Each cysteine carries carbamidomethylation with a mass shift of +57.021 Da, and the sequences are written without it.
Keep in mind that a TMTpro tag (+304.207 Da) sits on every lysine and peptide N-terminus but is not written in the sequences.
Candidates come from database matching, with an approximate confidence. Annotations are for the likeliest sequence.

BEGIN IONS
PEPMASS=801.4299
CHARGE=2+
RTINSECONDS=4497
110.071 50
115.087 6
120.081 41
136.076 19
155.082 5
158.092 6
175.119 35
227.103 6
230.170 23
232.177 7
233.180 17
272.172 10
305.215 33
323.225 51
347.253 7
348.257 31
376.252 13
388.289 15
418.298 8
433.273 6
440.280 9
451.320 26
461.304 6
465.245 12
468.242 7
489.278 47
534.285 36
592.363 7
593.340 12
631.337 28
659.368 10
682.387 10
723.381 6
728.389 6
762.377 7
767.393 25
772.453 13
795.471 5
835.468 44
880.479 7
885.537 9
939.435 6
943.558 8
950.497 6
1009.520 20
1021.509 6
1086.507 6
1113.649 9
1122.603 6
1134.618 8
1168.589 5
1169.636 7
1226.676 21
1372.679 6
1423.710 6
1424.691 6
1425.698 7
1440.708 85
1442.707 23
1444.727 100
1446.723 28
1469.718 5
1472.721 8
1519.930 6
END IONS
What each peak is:
136.076  Y immonium
158.092  y1-17
175.119  y1
305.215  intact tag
468.242  b1
593.340  y5
767.393  b4
835.468  y7
880.479  b5
950.497  y8
1009.520  b6
1122.603  b7
1134.618  y10
Peptide call: M(diox)ALDIEIAAYR, probability 0.90
Monoisotopic mass: 1600.8455 Da
Cleavages seen: 7 of 10
Observed mass: 1600.845 Da

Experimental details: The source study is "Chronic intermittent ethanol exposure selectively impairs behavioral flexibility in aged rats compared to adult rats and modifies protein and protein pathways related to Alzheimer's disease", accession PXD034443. organism=Rattus norvegicus. Conditions of this sample: material: hippocampus; time: aged (70 weeks old at start); tmt mix: ethanol gavage and water gavage rats; fraction: 24. The sample was digested using trypsin. Measurements were performed with Q Exactive HF as the instrument.